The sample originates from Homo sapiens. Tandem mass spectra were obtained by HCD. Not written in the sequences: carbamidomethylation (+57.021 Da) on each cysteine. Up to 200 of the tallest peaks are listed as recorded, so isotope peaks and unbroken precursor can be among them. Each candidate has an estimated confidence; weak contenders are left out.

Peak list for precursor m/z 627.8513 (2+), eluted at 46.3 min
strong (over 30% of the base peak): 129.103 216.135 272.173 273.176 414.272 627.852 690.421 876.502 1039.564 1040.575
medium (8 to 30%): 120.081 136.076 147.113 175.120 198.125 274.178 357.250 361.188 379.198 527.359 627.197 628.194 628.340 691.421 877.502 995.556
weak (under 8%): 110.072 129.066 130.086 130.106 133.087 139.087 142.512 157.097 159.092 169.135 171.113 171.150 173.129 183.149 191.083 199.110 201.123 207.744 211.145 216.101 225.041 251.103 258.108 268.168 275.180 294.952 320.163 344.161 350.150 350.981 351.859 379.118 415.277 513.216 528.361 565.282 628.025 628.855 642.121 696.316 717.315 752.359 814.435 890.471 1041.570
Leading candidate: SKYWYLGPLK (99%)
Monoisotopic mass: 1253.6808 Da; Precursor mass error: +5.7 ppm; Intensity explained: 62%; Backbone bonds with an ion: 7 of 9; Protein's organism: Homo sapiens; Neutral mass: 1253.688 Da; Residues the ladder does not order: S1-K2, P8-L9
Labelled peaks: 129.103 y1-H2O, 130.086 y1-NH3, 130.106 y1-H2O+i, 136.076 immonium Y, 147.113 y1, 159.092 immonium W, 171.113 internal LG, 183.149 internal PL-CO, 198.125 b2-H2O, 199.110 b2-NH3, 211.145 internal PL, 216.135 b2, 268.168 internal LGP, 350.150 internal YW, 357.250 y3, 361.188 b3-H2O, 379.198 b3, 414.272 y4, 415.277 y4+i, 513.216 internal YWY, 527.359 y5, 528.361 y5+i, 565.282 b4, 627.852 precursor^2, 690.421 y6, 691.421 y6+i, 876.502 y7, 877.502 y7+i, 1039.564 y8, 1040.575 y8+i, 1041.570 y8+2i